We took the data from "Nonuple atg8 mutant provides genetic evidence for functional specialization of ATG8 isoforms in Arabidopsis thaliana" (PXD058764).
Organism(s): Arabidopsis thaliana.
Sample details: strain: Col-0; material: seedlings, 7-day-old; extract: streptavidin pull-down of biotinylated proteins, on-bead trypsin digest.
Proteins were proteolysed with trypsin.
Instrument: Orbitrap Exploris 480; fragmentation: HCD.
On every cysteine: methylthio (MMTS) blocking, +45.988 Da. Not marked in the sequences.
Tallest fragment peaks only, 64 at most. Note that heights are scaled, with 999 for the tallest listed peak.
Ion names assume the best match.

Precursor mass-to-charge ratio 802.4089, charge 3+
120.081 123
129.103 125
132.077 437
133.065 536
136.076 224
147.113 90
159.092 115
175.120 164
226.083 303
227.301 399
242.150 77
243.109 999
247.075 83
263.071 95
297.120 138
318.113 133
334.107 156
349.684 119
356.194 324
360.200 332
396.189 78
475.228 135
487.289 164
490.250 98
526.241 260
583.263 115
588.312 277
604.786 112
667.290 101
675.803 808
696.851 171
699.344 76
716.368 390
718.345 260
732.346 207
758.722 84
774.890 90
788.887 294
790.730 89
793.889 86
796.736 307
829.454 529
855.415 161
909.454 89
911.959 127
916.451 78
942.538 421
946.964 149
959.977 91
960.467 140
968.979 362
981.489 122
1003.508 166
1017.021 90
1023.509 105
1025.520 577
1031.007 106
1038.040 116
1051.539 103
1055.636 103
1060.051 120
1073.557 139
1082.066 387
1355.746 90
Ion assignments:
175.120: y1 +R
360.200: y3 +NA
475.228: y4 +D
588.312: y5 +I
716.368: y6 +Q
829.454: y7 +L
942.538: y8 +L
1055.636: y9 +I
855.415: y15^2+
911.959: y16^2+ +L
968.979: y17^2+ +N
1025.520: y18^2+ +L
1082.066: y19^2+ +I
243.109: b2 +NQ
356.194: b3 +I
699.344: y6-NH3
349.684: y6-H2O^2+
959.977: y17-H2O^2+
960.467: y17-NH3^2+
1073.557: y19-NH3^2+
226.083: b2-NH3
796.736: parent-NH3^3+
242.150: int(QI)
ID: NQILNLTTDNANILLQIDNAR + a calcium ion in place of two protons (+37.947 Da) (site open)
How sure: 0.90
Taxon: Homo sapiens | Precursor neutral mass: 2404.205 Da